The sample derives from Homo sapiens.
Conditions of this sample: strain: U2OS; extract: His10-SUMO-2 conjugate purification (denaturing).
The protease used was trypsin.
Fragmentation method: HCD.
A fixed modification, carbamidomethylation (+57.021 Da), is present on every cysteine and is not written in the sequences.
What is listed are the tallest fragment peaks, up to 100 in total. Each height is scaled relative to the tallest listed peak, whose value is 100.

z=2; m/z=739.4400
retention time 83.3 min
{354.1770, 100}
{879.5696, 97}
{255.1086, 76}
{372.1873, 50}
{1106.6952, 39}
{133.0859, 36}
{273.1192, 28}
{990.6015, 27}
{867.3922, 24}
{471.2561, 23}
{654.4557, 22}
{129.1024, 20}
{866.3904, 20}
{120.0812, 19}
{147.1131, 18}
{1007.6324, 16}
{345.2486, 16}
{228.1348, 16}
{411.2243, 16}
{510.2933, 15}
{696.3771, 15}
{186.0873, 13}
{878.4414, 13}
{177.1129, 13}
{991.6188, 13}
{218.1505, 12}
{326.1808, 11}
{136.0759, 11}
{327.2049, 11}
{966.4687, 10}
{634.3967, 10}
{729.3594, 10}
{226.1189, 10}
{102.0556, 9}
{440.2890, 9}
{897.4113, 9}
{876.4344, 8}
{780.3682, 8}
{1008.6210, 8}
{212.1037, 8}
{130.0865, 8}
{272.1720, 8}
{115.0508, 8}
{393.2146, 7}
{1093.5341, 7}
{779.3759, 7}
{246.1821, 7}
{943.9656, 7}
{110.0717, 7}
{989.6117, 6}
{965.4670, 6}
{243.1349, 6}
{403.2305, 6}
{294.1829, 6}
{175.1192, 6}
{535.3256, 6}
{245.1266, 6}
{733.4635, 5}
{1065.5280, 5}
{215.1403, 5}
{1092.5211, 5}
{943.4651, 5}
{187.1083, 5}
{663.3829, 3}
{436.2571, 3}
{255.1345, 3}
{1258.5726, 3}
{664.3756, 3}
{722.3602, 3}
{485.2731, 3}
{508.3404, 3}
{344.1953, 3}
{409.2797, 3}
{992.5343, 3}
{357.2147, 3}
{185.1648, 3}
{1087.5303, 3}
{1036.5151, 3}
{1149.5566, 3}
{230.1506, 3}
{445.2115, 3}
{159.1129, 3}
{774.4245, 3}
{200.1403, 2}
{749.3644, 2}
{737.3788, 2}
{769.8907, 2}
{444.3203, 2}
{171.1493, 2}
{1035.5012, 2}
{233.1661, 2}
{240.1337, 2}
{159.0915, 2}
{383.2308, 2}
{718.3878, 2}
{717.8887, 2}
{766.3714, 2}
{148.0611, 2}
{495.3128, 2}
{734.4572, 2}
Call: [Carbamyl]-AASVVQPQPLVVVK 0.99
Formula: C67H116N18O19
Mass error: -0.7 ppm
Backbone bonds with an ion: 12 of 13
From protein: Bromodomain-containing protein 4 (BRD4, O60885)
Stretches of unproven order: P9-L10
Fragment annotation:
b_1	115.05
y_1-H2O	129.10
y_1-NH3	130.09
y_1	147.11
int. SV-CO	159.11
b_2	186.09
int. SV	187.11
int. VQ-CO	200.14
int. QP	226.12
int. VQ	228.13
a_3	245.13
y_2	246.18
b_3-H2O	255.11
b_3	273.12
int. VVQ	327.20
a_4	344.20
y_3	345.25
b_4-H2O	354.18
int. ASVV	357.21
b_4	372.19
int. PLVV	409.28
int. PQPL	436.26
y_8++	440.29
y_4	444.32
b_5	471.26
int. PQPLV	535.33
int. PQPLVV	634.40
y_6	654.46
b_7	696.38
y_8	879.57
y_9-NH3	990.60
y_9	1007.63
y_10	1106.70